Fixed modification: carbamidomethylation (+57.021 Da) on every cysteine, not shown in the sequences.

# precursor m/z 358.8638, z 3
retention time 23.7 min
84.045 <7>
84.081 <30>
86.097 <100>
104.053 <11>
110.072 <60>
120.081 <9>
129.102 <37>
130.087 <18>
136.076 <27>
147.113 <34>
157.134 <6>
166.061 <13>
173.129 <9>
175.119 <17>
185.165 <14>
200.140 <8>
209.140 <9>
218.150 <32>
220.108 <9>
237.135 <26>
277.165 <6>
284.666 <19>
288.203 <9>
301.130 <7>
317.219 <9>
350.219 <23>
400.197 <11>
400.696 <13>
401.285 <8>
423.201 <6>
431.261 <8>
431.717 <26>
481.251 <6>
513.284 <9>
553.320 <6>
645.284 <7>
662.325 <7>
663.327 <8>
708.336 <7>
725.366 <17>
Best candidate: LVHYMNVAK
Confidence in the match: almost certain, 99%
PTMs: none
Calculated monoisotopic mass: 1073.5692 Da
Error: +0.4 ppm
Bonds covered: 8 of 8
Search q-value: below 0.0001
Organism: Mus musculus
Stretches of unproven order: none
Peak labels: {"imm K-NH3": 84.081, "imm L/I": 86.097, "imm M": 104.053, "imm H": 110.072, "y1-H2O": 129.102, "y1-NH3": 130.087, "imm Y": 136.076, "y1": 147.113, "a2": 185.165, "y2-H2O": 200.140, "int VH-CO": 209.140, "y2": 218.150, "int VH": 237.135, "int HY": 301.130, "y3": 317.219, "b3": 350.219, "int VHY": 400.197, "y7-NH3(2+)": 423.201, "y4": 431.261, "y7(2+)": 431.717, "y8(2+)": 481.251, "b4": 513.284, "y6-NH3": 708.336, "y6": 725.366}

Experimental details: Source species: Mus musculus. Proteolysis: trypsin. Instrument = Q Exactive HF; fragmentation = HCD.